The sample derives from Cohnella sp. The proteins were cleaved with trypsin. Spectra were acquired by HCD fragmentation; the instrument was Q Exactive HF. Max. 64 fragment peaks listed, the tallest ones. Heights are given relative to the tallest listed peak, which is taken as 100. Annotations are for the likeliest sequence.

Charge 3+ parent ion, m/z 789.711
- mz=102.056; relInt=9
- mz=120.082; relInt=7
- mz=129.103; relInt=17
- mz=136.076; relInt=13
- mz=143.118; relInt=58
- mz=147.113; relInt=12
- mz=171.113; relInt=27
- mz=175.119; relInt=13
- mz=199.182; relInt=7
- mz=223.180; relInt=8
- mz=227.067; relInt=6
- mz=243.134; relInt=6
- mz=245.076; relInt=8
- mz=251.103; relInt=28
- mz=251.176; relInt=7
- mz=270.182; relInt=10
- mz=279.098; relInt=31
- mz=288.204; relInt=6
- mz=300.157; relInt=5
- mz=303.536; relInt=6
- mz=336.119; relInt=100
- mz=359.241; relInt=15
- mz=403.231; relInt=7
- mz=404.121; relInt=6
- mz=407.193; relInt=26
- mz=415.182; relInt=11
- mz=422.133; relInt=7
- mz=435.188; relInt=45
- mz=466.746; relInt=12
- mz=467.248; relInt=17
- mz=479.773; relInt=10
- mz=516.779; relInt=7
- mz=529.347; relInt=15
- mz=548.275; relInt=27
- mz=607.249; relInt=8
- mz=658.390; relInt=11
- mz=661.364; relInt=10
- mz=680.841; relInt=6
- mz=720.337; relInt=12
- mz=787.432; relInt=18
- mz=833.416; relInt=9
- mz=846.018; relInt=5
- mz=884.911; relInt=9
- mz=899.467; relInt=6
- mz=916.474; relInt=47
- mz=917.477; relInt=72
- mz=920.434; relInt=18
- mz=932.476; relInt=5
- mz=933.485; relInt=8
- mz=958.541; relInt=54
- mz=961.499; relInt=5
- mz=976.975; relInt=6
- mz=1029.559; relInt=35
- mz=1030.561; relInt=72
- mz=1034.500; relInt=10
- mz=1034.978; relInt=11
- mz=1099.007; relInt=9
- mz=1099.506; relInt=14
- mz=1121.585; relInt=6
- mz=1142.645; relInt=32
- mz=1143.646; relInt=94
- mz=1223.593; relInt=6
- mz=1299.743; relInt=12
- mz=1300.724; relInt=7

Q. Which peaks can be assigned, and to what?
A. 143.118 (a2), 171.113 (b2), 920.434 (y15++), 129.103 (y1-H2O), 1099.506 (y18++ M+1), 136.076 (immonium Y), 720.337 (y6), 147.113 (y1), 415.182 (b4), 1034.500 (y17++), 1099.007 (y18++), 833.416 (y7), 102.056 (immonium E), 884.911 (y14++), 607.249 (y5), 680.841 (y11++), 976.975 (y16++), 300.157 (b3)

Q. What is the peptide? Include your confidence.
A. GIEDIANMYHYNIILC(+57.02)NADK [0.99]

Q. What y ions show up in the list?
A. y1, y5, y6, y7, y11, y14, y15, y16, y17 and y18.

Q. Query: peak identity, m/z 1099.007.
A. mz=1099.007; ion=y18++; description=the last 18 residues (EDIANMYHYNIILCNADK), charge 2+